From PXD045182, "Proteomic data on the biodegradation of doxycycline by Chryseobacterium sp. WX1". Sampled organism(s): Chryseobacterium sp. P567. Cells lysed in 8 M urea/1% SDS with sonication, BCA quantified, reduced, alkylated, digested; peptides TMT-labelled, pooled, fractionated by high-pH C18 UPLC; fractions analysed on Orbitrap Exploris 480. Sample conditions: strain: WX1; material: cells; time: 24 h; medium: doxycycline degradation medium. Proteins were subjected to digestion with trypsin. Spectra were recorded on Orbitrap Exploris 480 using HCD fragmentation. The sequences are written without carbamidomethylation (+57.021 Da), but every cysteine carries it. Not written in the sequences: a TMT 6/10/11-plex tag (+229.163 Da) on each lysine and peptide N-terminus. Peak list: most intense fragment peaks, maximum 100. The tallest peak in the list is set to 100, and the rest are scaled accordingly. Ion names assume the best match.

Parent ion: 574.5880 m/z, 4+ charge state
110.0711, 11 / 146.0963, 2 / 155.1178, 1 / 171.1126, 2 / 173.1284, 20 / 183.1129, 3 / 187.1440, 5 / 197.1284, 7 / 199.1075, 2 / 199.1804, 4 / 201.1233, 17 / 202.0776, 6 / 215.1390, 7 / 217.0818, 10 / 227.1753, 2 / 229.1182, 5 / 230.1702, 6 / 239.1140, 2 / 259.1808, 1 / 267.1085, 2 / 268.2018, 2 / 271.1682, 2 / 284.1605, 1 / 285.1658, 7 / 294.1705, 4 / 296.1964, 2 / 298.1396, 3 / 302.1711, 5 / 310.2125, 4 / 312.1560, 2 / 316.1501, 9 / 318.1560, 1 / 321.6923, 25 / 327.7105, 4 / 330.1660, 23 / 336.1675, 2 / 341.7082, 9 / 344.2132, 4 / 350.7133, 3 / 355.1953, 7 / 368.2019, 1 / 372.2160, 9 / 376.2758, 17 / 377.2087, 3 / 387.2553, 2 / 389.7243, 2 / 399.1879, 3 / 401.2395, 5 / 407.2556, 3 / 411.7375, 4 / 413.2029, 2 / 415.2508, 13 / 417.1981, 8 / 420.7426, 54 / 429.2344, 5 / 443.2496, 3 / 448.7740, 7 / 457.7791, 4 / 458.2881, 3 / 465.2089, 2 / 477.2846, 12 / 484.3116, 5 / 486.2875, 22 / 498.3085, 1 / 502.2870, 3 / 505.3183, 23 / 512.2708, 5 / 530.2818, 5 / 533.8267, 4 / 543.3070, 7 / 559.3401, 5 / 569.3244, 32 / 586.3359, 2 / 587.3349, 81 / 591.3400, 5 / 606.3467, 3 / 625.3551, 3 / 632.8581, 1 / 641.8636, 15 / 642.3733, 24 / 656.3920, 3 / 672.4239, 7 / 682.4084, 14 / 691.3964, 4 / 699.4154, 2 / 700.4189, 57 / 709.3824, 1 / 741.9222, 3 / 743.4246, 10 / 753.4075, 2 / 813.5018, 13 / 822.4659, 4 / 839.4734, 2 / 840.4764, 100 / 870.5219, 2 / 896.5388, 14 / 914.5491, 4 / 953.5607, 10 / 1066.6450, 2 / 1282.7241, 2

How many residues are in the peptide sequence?
The peptide is 17 residues long.

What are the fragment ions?
110.0711 imm H; 171.1126 int(PT-CO); 173.1284 int(TV-CO); 183.1129 int(TV-H2O); 187.1440 int(TI-CO); 197.1284 int(TI-H2O); 199.1075 int(PT); 199.1804 int(IL-CO); 201.1233 int(TV); 215.1390 int(TI); 217.0818 int(TD); 227.1753 int(IL); 229.1182 int(DI); 230.1702 whole tag; 239.1140 int(TH); 267.1085 int(HE); 284.1605 int(TVT-H2O); 298.1396 int(VTD-H2O); 302.1711 int(TVT); 312.1560 int(TDI-H2O); 316.1501 int(VTD); 318.1560 int(PTH-H2O); 321.6923 y3++; 330.1660 int(TDI); 336.1675 int(PTH); 344.2132 b1; 372.2160 y4++; 376.2758 y1; 387.2553 a2; 411.7375 y5-H2O++; 415.2508 b2; 417.1981 int(TVTD); 420.7426 y5++; 429.2344 int(VTDI); 443.2496 int(TDII); 458.2881 a3; 465.2089 int(PTHE); 477.2846 y6++; 486.2875 b3; 505.3183 y2; 533.8267 y7++; 559.3401 a4; 569.3244 b4-H2O; 587.3349 b4; 591.3400 y8++; 625.3551 y3-NH3; 632.8581 y9-H2O++; 641.8636 y9++; 642.3733 y3; 672.4239 a5; 682.4084 b5-H2O; 691.3964 y10++; 700.4189 b5; 741.9222 y11++; 743.4246 y4; 813.5018 b6; 822.4659 y5-H2O; 840.4764 y5; 896.5388 b7-H2O; 914.5491 b7; 953.5607 y6; 1066.6450 y7; 1282.7241 y9

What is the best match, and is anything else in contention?
NAATILTVTDIIPTHEK (99%)

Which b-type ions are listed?
b1, b2, b3, b4, b5, b6 and b7.

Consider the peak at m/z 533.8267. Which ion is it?
Identity of m/z 533.8267: y7++ - the last 7 residues (IIPTHEK), charge 2+.